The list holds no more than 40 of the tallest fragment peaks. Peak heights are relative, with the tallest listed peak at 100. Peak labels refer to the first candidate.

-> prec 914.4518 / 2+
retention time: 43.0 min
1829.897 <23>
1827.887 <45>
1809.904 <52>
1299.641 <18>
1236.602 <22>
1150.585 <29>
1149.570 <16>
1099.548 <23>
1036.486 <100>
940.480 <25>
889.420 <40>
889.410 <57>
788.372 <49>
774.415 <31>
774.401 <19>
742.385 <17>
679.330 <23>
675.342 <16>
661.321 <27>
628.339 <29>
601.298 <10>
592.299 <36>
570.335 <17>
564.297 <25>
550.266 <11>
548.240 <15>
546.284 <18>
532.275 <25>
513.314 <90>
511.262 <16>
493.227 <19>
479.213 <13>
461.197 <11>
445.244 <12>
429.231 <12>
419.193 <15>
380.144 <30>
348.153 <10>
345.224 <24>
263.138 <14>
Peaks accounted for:
- 345.224: y3 +LGR
- 513.314: y5 +PA
- 628.339: y6 +D
- 788.372: y7 +C[Carbamidomethyl]
- 889.420: y8 +T
- 1036.486: y9 +F
- 1149.570: y10 +L
- 1236.602: y11 +S
- 675.342: y12²⁺ +L
- 263.138: b2 +VY
- 479.213: b4 +TD
- 592.299: b5 +L
- 679.330: b6 +S
- 661.321: b6-H2O
- 774.401: b7-H2O
- 1827.887: precursor
- 380.144: internal YTD
- 429.231: internal DLSL
- 493.227: internal YTDL
Call: VYTDLSLFTC[Carbamidomethyl]DPALGR
Estimated probability: 0.99
Chemical formula: C81H126N20O26S
Monoisotopic mass: 1826.8873 Da
Matched intensity: 58%
Bonds covered: 10 of 15
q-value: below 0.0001
Protein: Polyphosphate kinase (ppk1, A0A0H3C7E3)
Protein positions: 492-507
Protein's organism: Caulobacter vibrioides
Residues whose order the peaks leave open: V1-Y2, T3-D4, P12-A13, L14-R16

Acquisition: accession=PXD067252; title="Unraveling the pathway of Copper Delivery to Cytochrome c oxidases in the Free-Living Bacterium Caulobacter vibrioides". The analysed material came from Caulobacter vibrioides NA1000. Proteins were digested with trypsin. The peptides were measured on timsTOF Pro.